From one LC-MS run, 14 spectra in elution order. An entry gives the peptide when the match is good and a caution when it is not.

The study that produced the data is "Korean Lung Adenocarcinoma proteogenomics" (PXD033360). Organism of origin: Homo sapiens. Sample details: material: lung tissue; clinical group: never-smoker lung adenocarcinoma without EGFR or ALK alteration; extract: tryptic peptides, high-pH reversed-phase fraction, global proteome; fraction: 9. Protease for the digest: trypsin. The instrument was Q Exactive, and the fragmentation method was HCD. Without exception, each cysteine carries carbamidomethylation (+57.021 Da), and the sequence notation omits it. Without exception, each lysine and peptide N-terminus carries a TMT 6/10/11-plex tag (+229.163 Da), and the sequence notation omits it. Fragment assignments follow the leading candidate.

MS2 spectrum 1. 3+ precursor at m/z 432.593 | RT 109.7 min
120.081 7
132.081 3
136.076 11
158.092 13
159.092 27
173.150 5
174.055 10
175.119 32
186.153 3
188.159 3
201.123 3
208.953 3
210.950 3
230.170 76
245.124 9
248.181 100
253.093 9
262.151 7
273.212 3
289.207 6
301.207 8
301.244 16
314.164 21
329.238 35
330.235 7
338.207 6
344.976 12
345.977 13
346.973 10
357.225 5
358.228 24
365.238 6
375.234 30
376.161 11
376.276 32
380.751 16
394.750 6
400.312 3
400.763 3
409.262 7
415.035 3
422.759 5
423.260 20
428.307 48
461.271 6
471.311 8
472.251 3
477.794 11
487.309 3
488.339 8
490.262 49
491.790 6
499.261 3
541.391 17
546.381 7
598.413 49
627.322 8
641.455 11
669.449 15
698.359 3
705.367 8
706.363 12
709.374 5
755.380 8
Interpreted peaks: y_1-NH3 = 158.09, y_1 = 175.12, internal-LS = 201.12, whole tag = 230.17, y_2-NH3 = 245.12, internal-HN(deam) = 253.09, y_2 = 262.15, a_1 = 301.24, y_5++ = 314.16, b_1 = 329.24, y_3-H2O = 357.23, y_3 = 375.23, b_6-H2O++ = 394.75, a_2 = 400.31, b_2 = 428.31, b_7++ = 461.27, y_4-H2O = 472.25, y_4 = 490.26, b_3 = 541.39, b_4 = 598.41, y_5 = 627.32, a_5 = 641.46, b_5 = 669.45, y_6 = 698.36, y_7 = 755.38
Likeliest peptide: VVLGAHN(deam)LSR, probability 99%
PTMs: deamidation on N7
Molecular formula: C54[13C]4H99N16[15N]O16
Share of listed intensity explained: 52%
Backbone bonds with an ion: 9 of 9
Organism: Homo sapiens

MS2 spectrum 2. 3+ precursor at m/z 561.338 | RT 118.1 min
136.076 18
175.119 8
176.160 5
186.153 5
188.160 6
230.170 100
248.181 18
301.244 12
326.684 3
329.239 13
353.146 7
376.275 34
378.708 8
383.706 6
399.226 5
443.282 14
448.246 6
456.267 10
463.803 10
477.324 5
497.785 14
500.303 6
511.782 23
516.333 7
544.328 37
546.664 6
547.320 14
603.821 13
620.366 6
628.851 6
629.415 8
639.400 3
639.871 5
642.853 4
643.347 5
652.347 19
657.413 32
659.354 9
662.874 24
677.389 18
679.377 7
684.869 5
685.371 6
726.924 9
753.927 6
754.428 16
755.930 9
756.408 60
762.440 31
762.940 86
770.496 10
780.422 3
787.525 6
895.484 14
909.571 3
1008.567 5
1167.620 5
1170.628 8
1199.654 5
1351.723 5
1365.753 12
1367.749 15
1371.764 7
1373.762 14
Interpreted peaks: whole tag = 230.17, a_1 = 301.24, b_1 = 329.24, y_1 = 376.28, y_5++ = 378.71, b_2 = 443.28, y_6-NH3++ = 448.25, b_6++ = 463.80, a_3 = 516.33, b_3 = 544.33, y_9++ = 620.37, a_4 = 629.42, b_4-H2O = 639.40, b_4 = 657.41, y_4 = 659.35, y_10++ = 677.39, y_5 = 756.41, b_5 = 770.50, y_6-NH3 = 895.48, b_6-NH3 = 909.57, y_7-NH3 = 1008.57
Likeliest peptide: VNTLIRPDGE(-h2o)K, probability 45%; or VNTLIRPD(-h2o)GEK, probability 40%
The site of the modification is ambiguous.
Organism: Homo sapiens

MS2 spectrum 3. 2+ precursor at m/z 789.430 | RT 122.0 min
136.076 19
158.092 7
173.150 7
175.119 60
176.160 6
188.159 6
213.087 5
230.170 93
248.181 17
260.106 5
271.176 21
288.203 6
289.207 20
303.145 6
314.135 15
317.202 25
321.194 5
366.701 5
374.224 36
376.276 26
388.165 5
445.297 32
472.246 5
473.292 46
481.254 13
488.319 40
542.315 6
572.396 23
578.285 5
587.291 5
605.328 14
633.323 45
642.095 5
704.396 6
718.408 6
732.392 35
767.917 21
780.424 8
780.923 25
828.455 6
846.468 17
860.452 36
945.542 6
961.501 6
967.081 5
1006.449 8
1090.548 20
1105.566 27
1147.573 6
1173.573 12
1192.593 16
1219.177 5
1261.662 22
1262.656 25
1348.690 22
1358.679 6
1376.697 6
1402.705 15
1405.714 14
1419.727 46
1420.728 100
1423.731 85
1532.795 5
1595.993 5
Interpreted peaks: y_1-NH3 = 158.09, y_1 = 175.12, whole tag = 230.17, internal-VC = 260.11, y_2-NH3 = 271.18, y_2 = 288.20, a_1 = 289.21, b_1 = 317.20, b_2 = 374.22, internal-CVQ = 388.17, a_3 = 445.30, b_3 = 473.29, y_4 = 488.32, a_4 = 605.33, b_4 = 633.32, a_5 = 704.40, y_6 = 718.41, b_5 = 732.39, parent-H2O++ = 780.42, parent-NH3++ = 780.92, y_7-H2O = 828.46, y_7 = 846.47, b_6 = 860.45, y_8 = 945.54, b_7 = 961.50, b_8 = 1090.55, y_9 = 1105.57, b_9-H2O = 1173.57, y_11 = 1261.66, y_11 M+1 = 1262.66
Likeliest peptide: SGVCVQTETVLR, probability 99%
PTMs: only the fixed ones
Molecular formula: C63[13C]4H117N18[15N]O22S
Share of listed intensity explained: 57%
Backbone bonds with an ion: 10 of 11
Organism: Homo sapiens

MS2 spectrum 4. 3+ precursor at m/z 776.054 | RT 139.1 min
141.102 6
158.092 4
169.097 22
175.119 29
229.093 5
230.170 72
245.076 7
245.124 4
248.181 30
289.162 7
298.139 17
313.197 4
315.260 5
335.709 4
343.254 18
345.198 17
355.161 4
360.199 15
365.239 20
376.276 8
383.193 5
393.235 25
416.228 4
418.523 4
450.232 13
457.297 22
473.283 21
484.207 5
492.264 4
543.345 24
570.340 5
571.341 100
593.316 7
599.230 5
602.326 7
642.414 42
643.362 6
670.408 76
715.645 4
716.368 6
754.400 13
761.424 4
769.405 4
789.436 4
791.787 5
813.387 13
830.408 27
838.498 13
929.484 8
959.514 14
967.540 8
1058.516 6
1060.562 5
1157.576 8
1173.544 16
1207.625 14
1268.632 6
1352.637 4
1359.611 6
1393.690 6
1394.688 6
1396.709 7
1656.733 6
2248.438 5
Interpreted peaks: internal-PA-CO = 141.10, y_1-NH3 = 158.09, internal-PA = 169.10, y_1 = 175.12, internal-NN = 229.09, whole tag = 230.17, internal-EN(deam) = 245.08, y_2 = 289.16, internal-PAE = 298.14, a_1 = 315.26, b_1 = 343.25, internal-PAEG = 355.16, y_3 = 360.20, b_2 = 457.30, y_4 = 473.28, internal-PAEGE = 484.21, a_3 = 543.35, b_3 = 571.34, internal-PAEGEN(deam) = 599.23, y_5 = 602.33, a_4 = 642.41, b_4 = 670.41, y_6 = 716.37, y_7-NH3 = 813.39, y_7 = 830.41, b_6 = 838.50, y_8 = 929.48, b_7 = 967.54, y_9 = 1058.52, y_10 = 1173.54, b_10 = 1268.63, y_12 = 1359.61, y_15 = 1656.73
Likeliest peptide: INNVPAEGEN(deam)EVNNELANR, probability 99%
PTMs: deamidation on N10
Molecular formula: C93[13C]4H157N28[15N]O37
Share of listed intensity explained: 70%
Backbone bonds with an ion: 16 of 18
Organism: Homo sapiens

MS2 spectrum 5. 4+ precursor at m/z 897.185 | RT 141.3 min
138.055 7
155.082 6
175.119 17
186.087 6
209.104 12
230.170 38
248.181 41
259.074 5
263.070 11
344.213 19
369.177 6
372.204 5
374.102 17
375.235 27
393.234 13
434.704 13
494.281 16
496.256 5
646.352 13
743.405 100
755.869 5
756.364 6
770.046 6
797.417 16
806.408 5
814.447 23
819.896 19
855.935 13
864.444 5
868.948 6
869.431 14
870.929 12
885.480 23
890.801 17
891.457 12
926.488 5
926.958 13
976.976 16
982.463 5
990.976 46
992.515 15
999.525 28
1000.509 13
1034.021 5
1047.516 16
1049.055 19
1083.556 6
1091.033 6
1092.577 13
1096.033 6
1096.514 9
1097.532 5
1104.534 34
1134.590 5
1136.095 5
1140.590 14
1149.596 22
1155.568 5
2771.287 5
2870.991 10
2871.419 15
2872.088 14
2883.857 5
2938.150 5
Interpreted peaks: internal-PG = 155.08, y_1 = 175.12, internal-NA = 186.09, whole tag = 230.17, internal-M(ox)D = 263.07, b_1 = 344.21, internal-PGVD = 369.18, y_7++ = 372.20, y_3 = 375.24, b_5++ = 434.70, y_6 = 646.35, y_7 = 743.41, b_11++ = 755.87, b_11++ M+1 = 756.36, y_8-NH3 = 797.42, y_8 = 814.45, b_12++ = 819.90, b_13++ = 869.43, y_9 = 885.48, b_16-NH3++ = 982.46, b_16++ = 990.98, y_10 = 1000.51, b_17++ = 1047.52, b_18-NH3++ = 1096.03, b_18++ = 1104.53
Likeliest peptide: NHEEEMNALRGQVGGEINVEM(ox)DAAPGVDLSR isolated at M+3, probability 99%
PTMs: oxidation on M21
Molecular formula: C144[13C]4H241N44[15N]O54S2
Share of listed intensity explained: 53%
Backbone bonds with an ion: 15 of 30
Organism: Homo sapiens

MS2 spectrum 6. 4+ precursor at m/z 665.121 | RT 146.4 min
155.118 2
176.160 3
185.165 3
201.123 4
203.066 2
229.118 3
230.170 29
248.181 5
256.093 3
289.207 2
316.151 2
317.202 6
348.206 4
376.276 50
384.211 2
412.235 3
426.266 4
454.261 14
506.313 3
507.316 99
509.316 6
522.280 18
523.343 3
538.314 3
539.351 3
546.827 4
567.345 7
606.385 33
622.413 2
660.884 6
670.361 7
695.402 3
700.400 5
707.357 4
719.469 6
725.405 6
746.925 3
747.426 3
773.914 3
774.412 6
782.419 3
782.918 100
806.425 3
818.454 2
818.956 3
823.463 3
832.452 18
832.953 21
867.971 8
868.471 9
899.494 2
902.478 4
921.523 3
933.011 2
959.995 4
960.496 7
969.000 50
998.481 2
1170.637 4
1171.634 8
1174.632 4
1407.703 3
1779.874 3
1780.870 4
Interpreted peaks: internal-VE-CO = 201.12, internal-SD = 203.07, internal-VE = 229.12, whole tag = 230.17, a_1 = 289.21, internal-SDL = 316.15, b_1 = 317.20, b_4++ = 348.21, y_1 = 376.28, b_5++ = 412.24, a_2 = 426.27, b_2 = 454.26, y_2 = 507.32, b_11+++ = 522.28, b_7-NH3++ = 538.31, a_3 = 539.35, b_7++ = 546.83, b_3 = 567.35, y_3 = 606.39, b_9++ = 660.88, b_4 = 695.40, y_4 = 719.47, b_10++ = 725.41, b_11-H2O++ = 773.91, b_11-NH3++ = 774.41, b_11++ = 782.92, b_5 = 823.46, b_12++ = 832.45, b_12++ M+1 = 832.95, b_13++ = 867.97, b_13++ M+1 = 868.47, b_14-H2O++ = 902.48, y_6 = 921.52, b_15-H2O++ = 960.00, b_15-NH3++ = 960.50, b_15++ = 969.00
Likeliest peptide: SHIQQLRVEEDVASDLVMK isolated at M+2, probability 99%
PTMs: only the fixed ones
Molecular formula: C109[13C]8H197N29[15N]2O36S
Share of listed intensity explained: 85%
Backbone bonds with an ion: 15 of 18
Organism: Homo sapiens

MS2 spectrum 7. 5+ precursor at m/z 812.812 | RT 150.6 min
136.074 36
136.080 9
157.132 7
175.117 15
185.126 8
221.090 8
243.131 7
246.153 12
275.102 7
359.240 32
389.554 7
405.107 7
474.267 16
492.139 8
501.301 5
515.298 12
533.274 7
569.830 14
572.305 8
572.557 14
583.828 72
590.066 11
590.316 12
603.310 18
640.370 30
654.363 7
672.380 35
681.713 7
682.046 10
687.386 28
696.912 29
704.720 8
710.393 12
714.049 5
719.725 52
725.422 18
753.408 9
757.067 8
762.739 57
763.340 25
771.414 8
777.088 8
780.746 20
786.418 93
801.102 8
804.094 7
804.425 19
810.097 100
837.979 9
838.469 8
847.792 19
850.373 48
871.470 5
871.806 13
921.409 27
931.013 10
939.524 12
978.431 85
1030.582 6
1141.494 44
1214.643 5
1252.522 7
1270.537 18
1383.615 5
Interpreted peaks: Y immonium = 136.07, y_1 = 175.12, y_2 = 246.15, y_3 = 359.24, b_9+++ = 389.55, internal-CED = 405.11, y_4 = 474.27, internal-SCED = 492.14, b_8++ = 515.30, b_3 = 533.27, b_9++ = 583.83, y_5 = 603.31, b_10++ = 640.37, b_11++ = 696.91, b_12++ = 725.42, y_6 = 763.34, b_5-NH3 = 771.41, b_15++ = 837.98, y_7 = 850.37, y_8 = 921.41, b_17++ = 931.01, y_9 = 978.43, y_10 = 1141.49, y_11-H2O = 1252.52, y_11 = 1270.54, y_12 = 1383.62
Likeliest peptide: STDRVLGAHILGPGAGEM(ox)VNEAALALEYGASCEDIAR isolated at M+1, probability 95%
PTMs: oxidation on M18
Molecular formula: C169[13C]4H281N48[15N]O59S2
Share of listed intensity explained: 47%
Backbone bonds with an ion: 20 of 36
Organism: Homo sapiens

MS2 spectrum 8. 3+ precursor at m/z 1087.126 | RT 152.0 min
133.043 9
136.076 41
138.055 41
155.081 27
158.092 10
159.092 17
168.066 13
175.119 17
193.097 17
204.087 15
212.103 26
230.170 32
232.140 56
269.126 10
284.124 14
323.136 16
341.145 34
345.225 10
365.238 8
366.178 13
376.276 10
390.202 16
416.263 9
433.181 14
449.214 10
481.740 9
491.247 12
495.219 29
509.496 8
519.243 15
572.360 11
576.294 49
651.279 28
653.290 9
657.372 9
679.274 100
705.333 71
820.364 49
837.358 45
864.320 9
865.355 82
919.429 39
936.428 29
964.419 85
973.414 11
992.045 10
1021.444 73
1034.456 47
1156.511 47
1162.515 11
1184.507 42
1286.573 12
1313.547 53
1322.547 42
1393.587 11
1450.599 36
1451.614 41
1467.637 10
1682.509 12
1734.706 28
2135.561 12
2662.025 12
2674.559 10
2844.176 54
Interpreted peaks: C(cam) immonium = 133.04, Y immonium = 136.08, internal-PG = 155.08, y_1-NH3 = 158.09, W immonium = 159.09, y_1 = 175.12, internal-PGG = 212.10, whole tag = 230.17, y_2 = 232.14, internal-GGPG = 269.13, internal-EPG = 284.12, internal-EPGG = 341.15, y_3 = 345.23, internal-PGGPG = 366.18, b_1 = 390.20, y_4 = 416.26, a_2 = 491.25, internal-PGGPGE = 495.22, b_2 = 519.24, y_5 = 576.29, a_3 = 651.28, b_3 = 679.27, y_6 = 705.33, y_7 = 820.36, a_4 = 837.36, b_4 = 865.36, y_8 = 919.43, a_5 = 936.43, b_5 = 964.42, b_6 = 1021.44, y_9 = 1034.46, a_7 = 1156.51, y_10 = 1162.52, b_7 = 1184.51, b_8 = 1313.55, y_11 = 1322.55, y_12 = 1393.59, y_13 = 1450.60, y_13 M+1 = 1451.61, b_10 = 1467.64
Likeliest peptide: CECWVGYEPGGPGEGACQDVDECALGR isolated at M+2, probability 99%
PTMs: only the fixed ones
Molecular formula: C131[13C]4H202N37[15N]O48S4
Share of listed intensity explained: 79%
Backbone bonds with an ion: 22 of 26
Organism: Homo sapiens

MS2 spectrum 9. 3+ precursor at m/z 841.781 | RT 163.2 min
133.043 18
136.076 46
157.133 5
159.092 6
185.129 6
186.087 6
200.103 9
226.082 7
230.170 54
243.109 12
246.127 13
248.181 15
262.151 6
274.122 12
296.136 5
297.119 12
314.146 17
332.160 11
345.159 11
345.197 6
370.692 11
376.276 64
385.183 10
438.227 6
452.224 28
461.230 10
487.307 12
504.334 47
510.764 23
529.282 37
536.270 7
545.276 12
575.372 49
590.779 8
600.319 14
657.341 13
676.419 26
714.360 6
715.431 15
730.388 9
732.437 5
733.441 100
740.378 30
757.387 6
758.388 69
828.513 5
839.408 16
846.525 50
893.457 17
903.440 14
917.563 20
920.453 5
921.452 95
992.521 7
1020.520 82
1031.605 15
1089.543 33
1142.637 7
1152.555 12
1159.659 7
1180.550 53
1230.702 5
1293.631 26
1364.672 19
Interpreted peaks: C(cam) immonium = 133.04, Y immonium = 136.08, internal-LA-CO = 157.13, internal-LA = 185.13, internal-NA = 186.09, internal-AQ = 200.10, whole tag = 230.17, internal-QN = 243.11, internal-CL-CO = 246.13, internal-CL = 274.12, internal-AQN = 314.15, internal-CLA = 345.16, y_1 = 376.28, internal-AQNA = 385.18, y_2-NH3 = 487.31, y_2 = 504.33, b_3 = 529.28, y_3 = 575.37, b_4 = 600.32, b_5 = 657.34, y_4 = 676.42, y_5-H2O = 715.43, a_6 = 730.39, y_5 = 733.44, b_6-H2O = 740.38, b_6 = 758.39, y_6-H2O = 828.51, y_6 = 846.53, a_7 = 893.46, b_7-H2O = 903.44, y_7 = 917.56, b_7 = 921.45, a_8 = 992.52, b_8 = 1020.52, y_8 = 1031.61, y_9-NH3 = 1142.64, a_9 = 1152.56, y_9 = 1159.66, b_9 = 1180.55, y_10 = 1230.70, b_10 = 1293.63, b_11 = 1364.67
Likeliest peptide: PSDAGTYVCLAQNALGTAQK, probability 99%
PTMs: only the fixed ones
Molecular formula: C103[13C]8H181N27[15N]2O35S
Share of listed intensity explained: 82%
Backbone bonds with an ion: 17 of 19
Organism: Homo sapiens

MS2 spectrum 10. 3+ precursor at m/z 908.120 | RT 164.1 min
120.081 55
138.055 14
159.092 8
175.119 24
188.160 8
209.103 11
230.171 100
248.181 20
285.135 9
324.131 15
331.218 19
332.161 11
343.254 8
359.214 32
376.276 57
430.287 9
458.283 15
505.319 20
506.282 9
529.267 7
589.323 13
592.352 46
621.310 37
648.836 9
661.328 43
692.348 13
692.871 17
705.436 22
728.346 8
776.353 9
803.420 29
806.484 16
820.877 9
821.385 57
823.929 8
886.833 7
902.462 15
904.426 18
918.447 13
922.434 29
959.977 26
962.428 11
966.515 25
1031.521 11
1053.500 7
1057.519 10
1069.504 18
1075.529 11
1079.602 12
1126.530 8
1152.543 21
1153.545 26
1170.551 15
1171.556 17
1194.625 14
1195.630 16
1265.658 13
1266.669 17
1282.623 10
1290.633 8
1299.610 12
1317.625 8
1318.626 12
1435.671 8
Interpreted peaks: W immonium = 159.09, y_1 = 175.12, whole tag = 230.17, a_1 = 331.22, b_1 = 359.21, a_2 = 430.29, b_2 = 458.28, b_7-NH3++ = 529.27, b_3 = 589.32, y_6 = 661.33, y_7 = 776.35, b_5 = 803.42, b_12++ = 823.93, y_15++ = 902.46, b_6 = 918.45, y_16++ = 959.98, y_8 = 962.43, b_7-NH3 = 1057.52, y_9 = 1075.53, y_12 = 1435.67
Likeliest peptide: EVMVDDRLVTMQIWDTAGQER isolated at M+1, probability 90%
PTMs: only the fixed ones
Molecular formula: C113[13C]4H190N31[15N]O38S2
Share of listed intensity explained: 34%
Backbone bonds with an ion: 11 of 20
Organism: Homo sapiens

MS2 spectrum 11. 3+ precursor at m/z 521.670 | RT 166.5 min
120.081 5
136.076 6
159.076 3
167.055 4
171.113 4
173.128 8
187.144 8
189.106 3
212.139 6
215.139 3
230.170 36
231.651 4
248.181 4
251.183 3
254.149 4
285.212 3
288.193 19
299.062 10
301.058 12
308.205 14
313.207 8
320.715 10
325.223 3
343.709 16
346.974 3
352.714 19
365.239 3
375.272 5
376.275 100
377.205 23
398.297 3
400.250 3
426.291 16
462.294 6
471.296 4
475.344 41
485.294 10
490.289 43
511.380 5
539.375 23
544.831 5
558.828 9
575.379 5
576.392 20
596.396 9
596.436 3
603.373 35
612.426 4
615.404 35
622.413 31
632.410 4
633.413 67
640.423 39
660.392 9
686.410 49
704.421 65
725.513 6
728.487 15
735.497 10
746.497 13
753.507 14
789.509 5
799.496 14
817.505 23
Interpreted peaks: internal-GT = 159.08, internal-LG = 171.11, internal-IT-CO = 187.14, internal-IT = 215.14, whole tag = 230.17, y_4-H2O++ = 308.21, y_5-NH3++ = 365.24, y_1 = 376.28, b_1 = 377.21, b_2-CH4SO = 426.29, a_2 = 462.29, y_2 = 475.34, b_2 = 490.29, b_3-CH4SO = 539.38, a_3 = 575.38, y_3 = 576.39, b_3 = 603.37, y_4-H2O = 615.40, y_4 = 633.41, b_4-CH4SO = 640.42, b_4-H2O = 686.41, b_4 = 704.42, y_5-H2O = 728.49, y_5 = 746.50, b_5-CH4SO = 753.51, a_5 = 789.51, b_5-H2O = 799.50, b_5 = 817.51
Likeliest peptide: M(ox)LITILGTVK, probability 99%
PTMs: oxidation on M1
Molecular formula: C66[13C]8H133N13[15N]2O18S
Share of listed intensity explained: 73%
Backbone bonds with an ion: 9 of 9
Organism: Homo sapiens

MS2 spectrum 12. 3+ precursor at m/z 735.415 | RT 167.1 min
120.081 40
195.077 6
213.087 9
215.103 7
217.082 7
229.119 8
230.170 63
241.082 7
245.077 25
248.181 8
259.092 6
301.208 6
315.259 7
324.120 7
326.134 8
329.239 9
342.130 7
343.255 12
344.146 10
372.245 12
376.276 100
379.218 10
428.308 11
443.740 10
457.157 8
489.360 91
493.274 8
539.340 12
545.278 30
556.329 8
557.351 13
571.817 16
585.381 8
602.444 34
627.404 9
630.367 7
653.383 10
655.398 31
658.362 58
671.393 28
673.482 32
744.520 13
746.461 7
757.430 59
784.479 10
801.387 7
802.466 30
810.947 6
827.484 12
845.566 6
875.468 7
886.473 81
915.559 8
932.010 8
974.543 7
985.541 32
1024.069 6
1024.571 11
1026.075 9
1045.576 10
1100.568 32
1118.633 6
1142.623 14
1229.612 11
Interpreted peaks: F immonium = 120.08, whole tag = 230.17, b_1 = 301.21, b_2 = 372.25, y_1 = 376.28, y_2 = 489.36, b_4 = 556.33, y_8++ = 571.82, a_5 = 627.40, b_5 = 655.40, y_4 = 746.46, b_6 = 802.47, b_7 = 915.56, y_7 = 1045.58, y_8 = 1142.62
Likeliest peptide: AAPSVFIFPPSDEQLK, probability 99%
PTMs: only the fixed ones
Molecular formula: C98[13C]8H164N20[15N]2O28
Share of listed intensity explained: 37%
Backbone bonds with an ion: 11 of 15
Likely interfering peptide: EGEIVEVDEETAAILK/3 at m/z 735.08, with b_3 = 545.28, y_3 = 602.44, b_4 = 658.36, y_4 = 673.48, y_5 = 744.52, b_5 = 757.43, y_6 = 845.57, b_6 = 886.47, b_7 = 985.54, b_8 = 1100.57, b_9 = 1229.61

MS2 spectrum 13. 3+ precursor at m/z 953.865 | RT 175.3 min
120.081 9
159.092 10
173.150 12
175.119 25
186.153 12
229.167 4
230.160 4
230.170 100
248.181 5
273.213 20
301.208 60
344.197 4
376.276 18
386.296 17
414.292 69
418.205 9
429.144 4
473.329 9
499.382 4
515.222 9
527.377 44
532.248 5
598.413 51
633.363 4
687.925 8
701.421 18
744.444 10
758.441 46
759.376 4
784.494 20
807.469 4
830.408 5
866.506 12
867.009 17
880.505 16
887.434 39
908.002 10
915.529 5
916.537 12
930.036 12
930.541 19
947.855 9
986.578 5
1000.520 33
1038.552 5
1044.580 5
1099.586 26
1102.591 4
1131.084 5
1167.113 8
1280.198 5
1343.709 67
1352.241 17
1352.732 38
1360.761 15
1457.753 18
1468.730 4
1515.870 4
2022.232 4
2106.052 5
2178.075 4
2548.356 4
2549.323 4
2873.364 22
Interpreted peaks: F immonium = 120.08, W immonium = 159.09, y_1 = 175.12, whole tag = 230.17, a_1 = 273.21, b_1 = 301.21, internal-PFV = 344.20, a_2 = 386.30, b_2 = 414.29, y_4 = 418.21, a_3 = 499.38, y_5-NH3 = 515.22, b_3 = 527.38, y_5 = 532.25, b_4 = 598.41, b_8++ = 701.42, b_9++ = 758.44, y_7 = 759.38, b_5 = 784.49, y_8 = 830.41, b_11++ = 880.51, y_9 = 887.43, y_15++ = 908.00, b_6 = 915.53, b_6 M+1 = 916.54, b_12++ = 930.04, b_12++ M+1 = 930.54, parent-NH3+++ = 947.86, b_13++ = 986.58, y_10 = 1000.52, b_7 = 1044.58, y_11 = 1099.59, y_18++ = 1131.08, y_13 = 1343.71, y_14 = 1457.75, b_9 = 1515.87
Likeliest peptide: AIIAWMEKNPFVLGANLNGGER isolated at M+1, probability 99%
PTMs: only the fixed ones
Molecular formula: C124[13C]8H210N32[15N]2O34S
Share of listed intensity explained: 76%
Backbone bonds with an ion: 17 of 21
Organism: Homo sapiens

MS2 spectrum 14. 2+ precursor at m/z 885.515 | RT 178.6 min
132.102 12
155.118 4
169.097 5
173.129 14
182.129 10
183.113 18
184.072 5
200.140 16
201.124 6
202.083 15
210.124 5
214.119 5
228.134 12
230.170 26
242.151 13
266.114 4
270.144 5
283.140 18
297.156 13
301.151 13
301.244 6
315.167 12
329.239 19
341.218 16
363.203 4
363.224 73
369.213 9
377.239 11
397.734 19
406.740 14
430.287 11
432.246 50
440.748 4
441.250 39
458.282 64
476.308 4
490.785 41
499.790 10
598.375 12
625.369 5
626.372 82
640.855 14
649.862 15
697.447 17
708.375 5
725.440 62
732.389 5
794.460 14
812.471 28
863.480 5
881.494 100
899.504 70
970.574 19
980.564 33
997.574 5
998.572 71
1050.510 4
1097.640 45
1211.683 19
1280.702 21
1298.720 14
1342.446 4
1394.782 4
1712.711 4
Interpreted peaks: y_1 = 132.10, internal-PA = 169.10, internal-SI-CO = 173.13, internal-SI-H2O = 183.11, internal-NS-H2O = 184.07, internal-QV-CO = 200.14, internal-SI = 201.12, internal-NS = 202.08, internal-VN = 214.12, internal-QV = 228.13, whole tag = 230.17, internal-IQ = 242.15, internal-VNS-H2O = 283.14, internal-NSI-H2O = 297.16, internal-VNS = 301.15, a_1 = 301.24, internal-NSI = 315.17, b_1 = 329.24, y_3-H2O = 341.22, a_2 = 430.29, b_2 = 458.28, a_4 = 598.38, b_4 = 626.37, a_5 = 697.45, b_5 = 725.44, b_6-H2O = 794.46, b_6 = 812.47, b_7-H2O = 881.49, b_7 = 899.50, a_8 = 970.57, b_8-H2O = 980.56, b_8 = 998.57, b_9 = 1097.64, b_10 = 1211.68, b_11-H2O = 1280.70, b_11 = 1298.72, b_12-NH3 = 1394.78
Likeliest peptide: VEPAVSSVVNSIQVL, probability 99%
PTMs: only the fixed ones
Molecular formula: C76[13C]4H137N18[15N]O25
Share of listed intensity explained: 71%
Backbone bonds with an ion: 11 of 14
Organism: Homo sapiens